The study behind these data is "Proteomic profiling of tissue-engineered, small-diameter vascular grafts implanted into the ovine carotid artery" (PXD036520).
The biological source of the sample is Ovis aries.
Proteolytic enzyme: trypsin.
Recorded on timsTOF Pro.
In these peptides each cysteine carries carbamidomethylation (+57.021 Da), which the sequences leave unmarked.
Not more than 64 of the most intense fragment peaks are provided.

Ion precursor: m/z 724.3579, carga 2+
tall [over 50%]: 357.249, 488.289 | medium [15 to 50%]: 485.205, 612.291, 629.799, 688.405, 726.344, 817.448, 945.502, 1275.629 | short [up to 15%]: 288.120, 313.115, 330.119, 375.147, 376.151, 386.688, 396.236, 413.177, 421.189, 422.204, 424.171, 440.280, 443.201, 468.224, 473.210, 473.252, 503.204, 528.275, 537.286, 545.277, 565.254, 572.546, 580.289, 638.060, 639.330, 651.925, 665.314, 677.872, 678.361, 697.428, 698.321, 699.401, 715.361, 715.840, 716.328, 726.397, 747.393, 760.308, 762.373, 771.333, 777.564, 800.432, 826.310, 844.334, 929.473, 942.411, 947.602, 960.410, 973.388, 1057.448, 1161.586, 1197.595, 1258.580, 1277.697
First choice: TADSQQETVMPLK
Confidence in the match: very high, 99%
Molecular formula: C60H102N16O23S | Calculated monoisotopic mass: 1446.7024 Da | Precursor mass error: -0.8 ppm | Explained intensity: 55% | Backbone bonds with an ion: 8 of 12 | Organism: Ovis aries | Neutral mass: 1446.701 Da
Peak annotations: 357.25 [y3] | 488.29 [y4] | 817.45 [y7] | 688.41 [y6] | 1275.63 [y11] | 945.50 [y8] | 485.21 [b5-H2O] | 629.80 [y11-NH3^2] | 942.41 [b9-H2O] | 844.33 [b8-NH3] | 503.20 [b5] | 760.31 [b7] | 715.36 [parent-H2O^2] | 665.31 [y12-NH3^2] | 960.41 [b9] | 715.84 [parent-NH3^2] | 1258.58 [y11-NH3] | 800.43 [y7-NH3] | 473.25 [y8^2] | 288.12 [b3] | 537.29 [y9^2] | 375.15 [b4] | 528.28 [y9-H2O^2]